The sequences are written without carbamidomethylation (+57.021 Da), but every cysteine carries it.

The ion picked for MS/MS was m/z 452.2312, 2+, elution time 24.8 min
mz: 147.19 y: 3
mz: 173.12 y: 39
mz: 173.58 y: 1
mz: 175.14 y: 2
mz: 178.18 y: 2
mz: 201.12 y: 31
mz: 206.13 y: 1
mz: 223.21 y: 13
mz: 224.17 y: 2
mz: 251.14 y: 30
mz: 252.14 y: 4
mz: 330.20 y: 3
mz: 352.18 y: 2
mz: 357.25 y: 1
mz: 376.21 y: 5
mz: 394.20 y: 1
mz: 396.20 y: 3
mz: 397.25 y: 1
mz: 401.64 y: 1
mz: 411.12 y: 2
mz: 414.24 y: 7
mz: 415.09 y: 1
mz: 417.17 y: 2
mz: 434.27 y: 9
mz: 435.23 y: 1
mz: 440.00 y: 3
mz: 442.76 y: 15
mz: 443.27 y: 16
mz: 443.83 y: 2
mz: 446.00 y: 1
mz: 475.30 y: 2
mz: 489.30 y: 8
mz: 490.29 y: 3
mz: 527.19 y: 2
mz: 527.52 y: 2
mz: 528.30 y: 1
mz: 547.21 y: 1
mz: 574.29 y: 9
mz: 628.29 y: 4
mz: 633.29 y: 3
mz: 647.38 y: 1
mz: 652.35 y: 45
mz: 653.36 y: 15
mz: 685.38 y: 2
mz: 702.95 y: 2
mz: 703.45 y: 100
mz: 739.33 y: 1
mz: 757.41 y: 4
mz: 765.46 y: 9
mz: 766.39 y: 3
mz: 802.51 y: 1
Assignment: TVECGPIK
Match confidence: 0.99
Could also be: nothing close
Formula: C38H66N10O13S
Calculated monoisotopic mass: 902.4532 Da
Precursor mass error: -5.9 ppm
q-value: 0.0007
Protein match: 4-hydroxy-3-methylbut-2-en-1-yl diphosphate synthase (ferredoxin), chloroplastic (AB1Y20_000361, A0AB34K8B9)
Taxon: Prymnesium parvum
Neutral mass: 902.448 Da
Marked peaks:
  147.19 y1
  173.12 a2
  201.12 b2
  330.20 b3
  396.20 y4-H2O
  414.24 y4
  415.09 y4 isotope
  443.27 parent-H2O 2+
  574.29 y5
  703.45 y6
  757.41 b7

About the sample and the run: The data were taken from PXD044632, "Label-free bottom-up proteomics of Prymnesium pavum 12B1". The sample was taken from Prymnesium parvum. The sample: strain: 12B1; material: lyophilized cell pellet; extract: tryptic peptides (urea/SDS lysate). Enzymatic digestion was performed using trypsin. Peptides were fragmented with CID and the spectra were recorded on Orbitrap Fusion. Fragment masses are of low resolution, good to about 0.5 m/z.